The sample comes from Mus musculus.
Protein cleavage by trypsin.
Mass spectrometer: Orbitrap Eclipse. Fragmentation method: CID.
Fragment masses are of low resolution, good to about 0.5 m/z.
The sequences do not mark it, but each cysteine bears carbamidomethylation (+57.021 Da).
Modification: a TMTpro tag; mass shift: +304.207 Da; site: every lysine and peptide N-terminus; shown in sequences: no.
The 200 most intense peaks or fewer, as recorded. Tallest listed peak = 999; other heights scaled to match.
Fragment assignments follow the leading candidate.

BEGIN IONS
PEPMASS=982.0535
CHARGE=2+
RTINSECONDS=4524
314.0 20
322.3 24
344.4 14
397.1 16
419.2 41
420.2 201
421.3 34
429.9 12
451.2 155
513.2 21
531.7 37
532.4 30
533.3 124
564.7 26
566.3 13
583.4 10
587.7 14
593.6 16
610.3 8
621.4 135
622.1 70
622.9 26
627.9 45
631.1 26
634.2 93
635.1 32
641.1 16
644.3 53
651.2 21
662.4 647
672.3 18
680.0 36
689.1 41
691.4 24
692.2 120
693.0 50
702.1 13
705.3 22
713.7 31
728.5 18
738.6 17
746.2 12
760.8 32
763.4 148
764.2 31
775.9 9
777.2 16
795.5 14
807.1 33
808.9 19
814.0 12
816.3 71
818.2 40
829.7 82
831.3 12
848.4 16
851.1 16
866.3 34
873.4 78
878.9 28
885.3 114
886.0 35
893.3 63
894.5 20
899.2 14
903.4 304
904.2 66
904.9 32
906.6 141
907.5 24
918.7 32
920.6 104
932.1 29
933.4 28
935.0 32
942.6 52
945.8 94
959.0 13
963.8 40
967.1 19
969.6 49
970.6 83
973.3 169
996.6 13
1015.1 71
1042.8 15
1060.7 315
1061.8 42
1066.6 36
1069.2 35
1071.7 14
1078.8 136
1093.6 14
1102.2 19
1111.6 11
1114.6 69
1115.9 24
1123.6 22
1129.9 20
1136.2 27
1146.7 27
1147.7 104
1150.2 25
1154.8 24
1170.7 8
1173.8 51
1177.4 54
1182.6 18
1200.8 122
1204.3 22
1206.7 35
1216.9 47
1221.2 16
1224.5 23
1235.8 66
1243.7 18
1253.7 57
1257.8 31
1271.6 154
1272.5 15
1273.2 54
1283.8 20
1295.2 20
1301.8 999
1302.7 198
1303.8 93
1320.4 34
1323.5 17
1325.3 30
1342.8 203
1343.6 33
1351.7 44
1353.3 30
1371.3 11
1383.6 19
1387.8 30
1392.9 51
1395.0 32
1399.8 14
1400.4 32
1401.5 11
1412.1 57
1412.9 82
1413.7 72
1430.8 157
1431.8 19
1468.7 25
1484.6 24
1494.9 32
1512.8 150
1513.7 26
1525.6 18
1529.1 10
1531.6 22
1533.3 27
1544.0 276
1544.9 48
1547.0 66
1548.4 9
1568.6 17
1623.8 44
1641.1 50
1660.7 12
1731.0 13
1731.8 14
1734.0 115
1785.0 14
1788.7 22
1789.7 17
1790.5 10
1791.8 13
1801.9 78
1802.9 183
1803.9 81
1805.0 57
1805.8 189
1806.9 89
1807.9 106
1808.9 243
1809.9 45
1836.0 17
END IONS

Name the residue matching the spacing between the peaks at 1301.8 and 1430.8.
Here the gap is 129.0, a match for glutamate (E) with its residue mass of 129.0.

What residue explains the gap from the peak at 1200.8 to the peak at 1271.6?
The spacing comes out at 70.8. That corresponds to alanine (A), residue mass 71.0.

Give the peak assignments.
451.2 [y1], 621.4 [y3], 692.2 [y4], 763.4 [y5], 1060.7 [y8], 1147.7 [y9], 1301.8 [y11], 1430.8 [y12], 1544.0 [y13], 420.2 [b1], 533.3 [b2], 662.4 [b3], 903.4 [b6], 1200.8 [b9], 1271.6 [b10], 1342.8 [b11], 1512.8 [b13], 1283.8 [y11-H2O], 1412.9 [y12-H2O], 644.3 [b3-H2O], 885.3 [b6-H2O], 1253.7 [b10-H2O], 1494.9 [b13-H2O], 634.2 [a3], 973.3 [p-H2O++], 421.3 [b1 isotope], 764.2 [y5 isotope], 904.2 [b6 isotope], 1061.8 [y8 isotope], 1272.5 [b10 isotope], 1302.7 [y11 isotope], 1431.8 [y12 isotope], 1513.7 [b13 isotope], 1544.9 [y13 isotope]

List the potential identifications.
DIEPGSPAEAAGLK (secure)

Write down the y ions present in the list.
y1, y3, y4, y5, y8, y9, y11, y12 and y13.